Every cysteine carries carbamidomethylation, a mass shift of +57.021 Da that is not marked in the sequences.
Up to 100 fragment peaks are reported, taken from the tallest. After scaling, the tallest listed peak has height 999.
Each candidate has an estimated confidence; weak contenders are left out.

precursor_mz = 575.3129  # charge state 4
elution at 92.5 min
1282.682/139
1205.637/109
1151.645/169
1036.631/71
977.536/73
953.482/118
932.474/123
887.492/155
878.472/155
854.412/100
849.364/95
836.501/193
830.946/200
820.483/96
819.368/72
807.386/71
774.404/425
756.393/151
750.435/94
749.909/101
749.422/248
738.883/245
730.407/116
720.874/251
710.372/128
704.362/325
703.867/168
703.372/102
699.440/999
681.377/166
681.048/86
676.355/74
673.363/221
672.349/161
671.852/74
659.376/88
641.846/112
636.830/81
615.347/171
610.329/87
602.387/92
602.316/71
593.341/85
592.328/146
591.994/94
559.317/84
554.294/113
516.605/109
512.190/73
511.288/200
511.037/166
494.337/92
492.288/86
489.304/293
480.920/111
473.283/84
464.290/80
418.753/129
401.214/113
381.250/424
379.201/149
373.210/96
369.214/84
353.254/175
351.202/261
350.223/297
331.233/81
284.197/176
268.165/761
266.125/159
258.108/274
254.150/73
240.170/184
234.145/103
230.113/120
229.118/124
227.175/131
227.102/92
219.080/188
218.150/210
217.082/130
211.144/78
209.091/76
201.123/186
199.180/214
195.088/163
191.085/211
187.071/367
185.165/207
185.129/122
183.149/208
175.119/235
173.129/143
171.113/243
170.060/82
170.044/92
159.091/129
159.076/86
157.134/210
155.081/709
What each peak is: {"201.123": "y2-17", "218.150": "y2", "230.113": "a3", "258.108": "b3", "266.125": "int. AGH", "268.165": "int. PGI", "284.197": "int. GIL", "331.233": "y3", "350.223": "y7^2", "369.214": "int. PIGT", "381.250": "int. PGIL", "418.753": "y8^2", "489.304": "y5", "494.337": "int. PGILI", "511.037": "y20^4", "511.288": "y20^4 M+1", "516.605": "y15^3", "554.294": "y16^3", "591.994": "y17^3", "592.328": "y17^3 M+1", "602.387": "y6", "641.846": "y12^2", "681.048": "y20^3", "681.377": "y20^3 M+1", "699.440": "y7", "710.372": "y13^2", "738.883": "y14^2", "774.404": "y15^2", "830.946": "y16^2", "836.501": "y8", "887.492": "y17^2", "1151.645": "y11", "1282.682": "y12"}
Candidate: AGEPGILIAGHMDTVHPIGTLAK
Conf.: 99%
Mods: none; Backbone bonds with an ion: 14 of 22; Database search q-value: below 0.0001; Protein: Peptidase, M20/M25/M40 family (SPO1215, Q5LU43); Location: 72-94; Measured neutral mass: 2297.222 Da; Order not fixed by the main ion series: A1-E3, P4-I6, D13-V15, G19-T20, A22-K23

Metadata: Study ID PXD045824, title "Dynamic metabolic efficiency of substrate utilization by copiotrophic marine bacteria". The study covers Alteromonas macleodii and Ruegeria pomeroyi DSS-3. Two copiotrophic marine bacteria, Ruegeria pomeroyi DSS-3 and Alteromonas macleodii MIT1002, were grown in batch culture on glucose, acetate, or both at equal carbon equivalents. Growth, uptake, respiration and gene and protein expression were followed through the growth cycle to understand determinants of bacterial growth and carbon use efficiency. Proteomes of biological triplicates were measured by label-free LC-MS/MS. Sample conditions: strain: DSS-3; material: cells; medium: glucose + acetate. Cleavage enzyme: trypsin. Spectra from Orbitrap Fusion.